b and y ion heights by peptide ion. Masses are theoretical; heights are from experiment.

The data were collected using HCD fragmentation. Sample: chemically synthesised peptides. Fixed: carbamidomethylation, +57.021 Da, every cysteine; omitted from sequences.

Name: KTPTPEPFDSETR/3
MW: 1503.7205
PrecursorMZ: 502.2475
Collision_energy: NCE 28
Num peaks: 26
175.119 3 y1
230.150 5 b2
246.624 2 y4 2+
263.155 4 b5 2+
276.167 11 y2
304.138 1 y5 2+
327.203 1 b3
327.676 6 b6 2+
376.203 9 b7 2+
405.209 5 y3
426.198 100 y7 2+
428.250 29 b4
449.737 1 b8 2+
492.241 23 y4
525.303 3 b5
539.246 4 y9 2+
589.770 2 y10 2+
607.268 56 y5
654.346 54 b6
751.398 2 b7
754.337 27 y6
851.389 49 y7
898.467 1 b8
980.432 1 y8
1013.494 1 b9
1077.485 1 y9

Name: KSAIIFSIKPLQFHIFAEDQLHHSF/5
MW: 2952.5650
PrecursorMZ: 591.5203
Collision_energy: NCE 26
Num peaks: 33
166.086 100 y1
216.134 7 b2
253.118 28 y2
264.122 8 y4 2+
320.664 7 y5 2+
384.693 14 y6 2+
390.177 23 y3
400.255 12 b4
400.257 12 b11 3+
442.206 17 y7 2+
513.340 25 b5
527.236 41 y4
537.652 32 b14 3+
542.246 7 y9 2+
543.260 10 y13 3+
575.347 12 b15 3+
615.781 62 y10 2+
624.370 15 b16 3+
640.320 30 y5
648.049 16 b17 3+
655.992 81 y16 3+
672.323 39 y11 2+
691.063 21 b18 3+
698.690 18 y17 3+
729.405 51 b19 3+
736.385 14 y18 3+
740.852 14 y12 2+
765.395 30 y19 3+
772.091 12 b20 3+
814.418 43 y20 3+
852.113 28 y21 3+
860.524 18 b8
983.484 18 y16 2+

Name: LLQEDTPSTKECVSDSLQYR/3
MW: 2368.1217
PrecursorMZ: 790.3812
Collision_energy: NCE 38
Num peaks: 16
175.119 58 y1
227.175 21 b2
338.182 21 y2
466.241 16 y3
579.325 14 y4
666.357 100 y5
692.830 15 y11 2+
781.384 44 y6
835.396 33 y14 2+
868.416 98 y7
967.484 39 y8
1127.515 59 y9
1128.526 19 y19 2+
1256.558 71 y10
1384.653 24 y11
1485.700 14 y12

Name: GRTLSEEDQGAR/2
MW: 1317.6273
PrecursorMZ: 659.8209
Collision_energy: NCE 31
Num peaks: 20
175.119 31 y1
214.130 10 b2
303.178 5 y3
315.178 5 b3
428.262 2 b4
431.236 100 y4
515.294 2 b5
537.247 5 b10 2+
546.263 14 y5
644.336 12 b6
675.306 14 y6
773.379 11 b7
804.348 8 y7
888.406 100 b8
891.380 22 y8
1004.464 13 y9
1016.464 5 b9
1073.486 6 b10
1105.512 17 y10
1144.523 21 b11

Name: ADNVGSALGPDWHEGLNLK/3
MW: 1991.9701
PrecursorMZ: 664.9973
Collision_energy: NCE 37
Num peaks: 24
147.113 55 y1
187.071 56 b2
244.166 7 y4 2+
260.197 24 y2
301.114 100 b3
374.240 14 y3
400.183 9 b4
405.727 9 y7 2+
487.324 5 y4
498.767 13 y8 2+
544.345 39 y5
556.280 8 y9 2+
604.807 33 y10 2+
633.317 58 y11 2+
673.388 40 y6
689.859 23 y12 2+
725.378 9 y13 2+
797.405 8 y15 2+
810.447 55 y7
996.526 27 y8
1111.553 14 y9
1208.606 27 y10
1265.627 51 y11
1378.711 11 y12

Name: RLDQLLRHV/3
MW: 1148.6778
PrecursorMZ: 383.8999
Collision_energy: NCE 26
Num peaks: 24
118.086 22 y1
206.127 1 y3 2+
255.145 14 y2
257.143 5 b4 2+
262.669 9 y4 2+
270.192 12 b2
313.685 1 b5 2+
319.211 7 y5 2+
370.227 1 b6 2+
383.240 7 y6 2+
385.219 86 b3
411.246 37 y3
448.277 68 b7 2+
497.296 1 y8 2+
513.278 96 b4
516.807 72 b8 2+
524.330 100 y4
626.362 21 b5
637.414 25 y5
739.446 4 b6
765.473 1 y6
880.500 2 y7
895.547 7 b7
993.584 1 y8

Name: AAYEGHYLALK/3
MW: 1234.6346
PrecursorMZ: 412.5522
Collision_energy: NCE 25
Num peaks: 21
143.081 27 b2
147.113 21 y1
260.197 8 y2
304.194 1 y5 2+
306.145 1 b3
331.234 8 y3
372.724 8 y6 2+
401.235 29 y7 2+
444.318 7 y4
465.756 25 y8 2+
547.287 100 y9 2+
582.806 41 y10 2+
607.381 14 y5
629.268 1 b6
744.440 5 y6
792.331 1 b7
801.462 30 y7
905.415 5 b8
930.504 13 y8
976.452 1 b9
1093.568 1 y9

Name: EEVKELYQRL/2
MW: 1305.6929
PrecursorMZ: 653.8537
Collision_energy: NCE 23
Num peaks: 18
259.092 29 b2
288.203 7 y2
358.161 16 b3
416.262 11 y3
475.277 32 y7 2+
486.256 5 b4
524.811 100 y8 2+
579.325 31 y4
588.306 33 b9 2+
589.332 18 y9 2+
615.298 16 b5
692.409 44 y5
728.383 17 b6
821.452 73 y6
891.446 4 b7
949.547 37 y7
1019.504 4 b8
1048.615 13 y8

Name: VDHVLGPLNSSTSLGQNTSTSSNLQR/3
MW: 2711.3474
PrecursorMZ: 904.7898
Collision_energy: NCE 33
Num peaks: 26
175.119 78 y1
215.103 28 b2
226.119 78 b4 2+
303.178 39 y2
352.162 83 b3
416.262 16 y3
451.230 71 b4
473.261 8 b9 2+
516.777 18 b10 2+
530.305 14 y4
564.314 49 b5
617.337 44 y5
618.302 9 y11 2+
621.336 41 b6
704.369 56 y6
805.416 62 y7
831.472 28 b8
892.448 100 y8
945.515 22 b9
993.496 65 y9
1032.547 12 b10
1107.539 73 y10
1131.570 21 y22 2+
1235.597 22 y11
1292.619 86 y12
1405.703 14 y13

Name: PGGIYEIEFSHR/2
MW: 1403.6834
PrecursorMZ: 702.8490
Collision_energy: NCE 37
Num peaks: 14
155.081 28 b2
175.119 46 y1
212.103 100 b3
312.178 3 y2
325.187 21 b4
399.210 10 y3
488.250 4 b5
546.278 21 y4
675.321 27 y5
788.405 39 y6
917.448 33 y7
1080.511 57 y8
1250.616 3 y10
1307.638 20 y11

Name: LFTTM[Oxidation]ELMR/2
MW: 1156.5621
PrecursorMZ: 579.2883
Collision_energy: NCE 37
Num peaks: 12
175.119 91 y1
261.160 72 b2
306.159 27 y2
348.164 11 y5 2+
362.207 8 b3
398.688 4 y6 2+
419.243 42 y3
548.286 61 y4
695.321 58 y5
796.369 58 y6
897.417 100 y7
1044.485 21 y8

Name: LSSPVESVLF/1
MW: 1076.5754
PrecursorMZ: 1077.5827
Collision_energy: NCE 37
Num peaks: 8
166.086 14 y1
201.123 41 b2
279.170 45 y2
288.155 40 b3
385.208 70 b4
484.277 100 b5
613.319 16 b6
700.351 15 b7

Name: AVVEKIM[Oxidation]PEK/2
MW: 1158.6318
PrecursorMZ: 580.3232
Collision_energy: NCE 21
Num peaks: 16
147.113 16 y1
171.113 24 b2
270.181 17 b3
373.208 26 y3
399.224 7 b4
445.736 4 y7 2+
495.270 100 y8 2+
520.244 13 y4
544.805 16 y9 2+
633.328 20 y5
640.403 12 b6
761.423 20 y6
787.438 20 b7
890.465 31 y7
989.534 37 y8
1013.534 5 b9

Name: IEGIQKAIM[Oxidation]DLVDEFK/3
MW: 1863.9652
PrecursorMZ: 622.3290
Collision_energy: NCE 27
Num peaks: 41
147.113 3 y1
243.134 43 b2
294.181 9 y2
300.155 9 b3
319.163 1 y5 2+
370.719 1 b7 2+
375.705 1 y6 2+
413.239 2 b4
423.224 5 y3
427.261 1 b8 2+
433.219 1 y7 2+
500.778 1 b9 2+
506.736 2 y8 2+
538.251 6 y4
541.298 1 b5
558.292 4 b10 2+
563.278 1 y9 2+
598.797 1 y10 2+
614.834 1 b11 2+
637.319 9 y5
662.844 6 y11 2+
664.368 1 b12 2+
669.393 1 b6
721.882 1 b13 2+
726.874 12 y12 2+
740.430 3 b7
750.403 4 y6
783.416 4 y13 2+
786.403 1 b14 2+
811.927 100 y14 2+
853.514 1 b8
865.430 7 y7
876.448 36 y15 2+
1000.550 1 b9
1012.466 4 y8
1115.577 1 b10
1125.550 2 y9
1196.587 4 y10
1228.661 1 b11
1324.682 1 y11
1452.740 1 y12